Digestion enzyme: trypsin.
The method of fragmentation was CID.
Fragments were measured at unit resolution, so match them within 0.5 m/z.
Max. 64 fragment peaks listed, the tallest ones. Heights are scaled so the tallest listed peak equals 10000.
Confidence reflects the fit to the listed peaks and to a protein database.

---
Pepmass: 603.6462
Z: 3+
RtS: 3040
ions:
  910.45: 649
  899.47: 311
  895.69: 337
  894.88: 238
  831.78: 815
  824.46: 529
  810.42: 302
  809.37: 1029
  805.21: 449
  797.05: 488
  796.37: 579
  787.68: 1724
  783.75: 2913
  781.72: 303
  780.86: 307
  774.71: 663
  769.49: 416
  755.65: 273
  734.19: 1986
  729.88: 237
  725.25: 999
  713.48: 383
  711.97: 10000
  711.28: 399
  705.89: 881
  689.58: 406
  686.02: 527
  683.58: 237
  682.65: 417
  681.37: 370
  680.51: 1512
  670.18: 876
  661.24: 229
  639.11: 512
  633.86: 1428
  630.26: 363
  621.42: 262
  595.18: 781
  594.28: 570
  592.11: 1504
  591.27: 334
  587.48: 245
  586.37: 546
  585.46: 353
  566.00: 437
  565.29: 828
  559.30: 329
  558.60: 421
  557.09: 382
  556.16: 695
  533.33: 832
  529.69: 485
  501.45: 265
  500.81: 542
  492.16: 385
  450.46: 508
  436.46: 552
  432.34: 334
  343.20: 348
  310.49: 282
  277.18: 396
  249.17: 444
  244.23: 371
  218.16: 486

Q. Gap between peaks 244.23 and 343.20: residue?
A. The difference is 98.97, which corresponds to valine (V), residue mass 99.07.

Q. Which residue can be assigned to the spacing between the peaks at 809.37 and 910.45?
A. The gap is 101.08, which matches threonine (T), residue mass 101.05.

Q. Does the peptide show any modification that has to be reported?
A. Negative.

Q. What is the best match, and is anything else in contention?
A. SGVVQNKWTEFTVDAK [0.99]

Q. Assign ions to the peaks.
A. 783.75: y13++ | 734.19: y12++ | 787.68: b14-H2O++ | 680.51: y6+ or b12-H2O++ | 809.37: y7+ | 725.25: y12-H2O++ or y12-NH3++ | 670.18: y11++ | 533.33: y5+ | 565.29: b10++ | 831.78: b15++ | 910.45: y8+ | 218.16: y2+ | 713.48: b7+ | 244.23: b3+ | 343.20: b4+ | 432.34: y4+ | 899.47: b8+ | 810.42: y7+ 13C

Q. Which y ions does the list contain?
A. y2, y4, y5, y7, y8, y11, y12 and y13.

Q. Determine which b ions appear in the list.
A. b3, b4, b7, b8, b10 and b15.